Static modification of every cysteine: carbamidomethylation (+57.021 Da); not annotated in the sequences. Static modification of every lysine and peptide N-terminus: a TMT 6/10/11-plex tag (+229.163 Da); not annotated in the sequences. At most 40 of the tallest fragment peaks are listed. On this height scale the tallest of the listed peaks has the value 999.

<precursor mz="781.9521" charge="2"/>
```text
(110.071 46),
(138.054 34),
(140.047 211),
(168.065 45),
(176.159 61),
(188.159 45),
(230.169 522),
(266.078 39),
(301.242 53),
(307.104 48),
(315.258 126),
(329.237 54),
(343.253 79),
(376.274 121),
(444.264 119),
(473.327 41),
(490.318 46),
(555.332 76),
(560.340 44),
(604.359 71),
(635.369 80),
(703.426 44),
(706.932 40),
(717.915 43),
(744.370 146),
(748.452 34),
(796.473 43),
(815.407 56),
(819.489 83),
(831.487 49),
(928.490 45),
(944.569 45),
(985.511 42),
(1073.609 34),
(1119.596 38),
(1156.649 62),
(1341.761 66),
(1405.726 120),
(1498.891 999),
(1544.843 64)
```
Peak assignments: 376.274 y1, 490.318 y3, 604.359 y4, 703.426 y5, 831.487 y6, 944.569 y7, 1073.609 y8, 343.253 b1, 1156.649 y9-CH4SO, 555.332 b3-CH4SO, 796.473 b5-CH4SO, 315.258 a1, 230.169 cleaved tag
Matches:
* IM[Oxidation]EIQVNGGK (high, 99%)
PTMs: oxidation on M2
Elemental formula: C62[13C]8H121N15[15N]2O20S
Calculated mass: 1561.8904 Da
Precursor mass error: -0.5 ppm
Explained intensity: 33%
From protein: 60S ribosomal protein L3 (NEMVEDRAFT_v1g237519, A7SU78)
Position in protein: 180-189
Species: Nematostella vectensis
Neutral mass: 1561.890 Da
Termini: one end was not made by the enzyme
Order taken from the database: none

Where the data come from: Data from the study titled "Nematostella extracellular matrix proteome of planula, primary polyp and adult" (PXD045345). Sample: Nematostella vectensis. Sample conditions: material: decellularized mesoglea (extracellular matrix). The protease used was trypsin. Instrument = Q Exactive.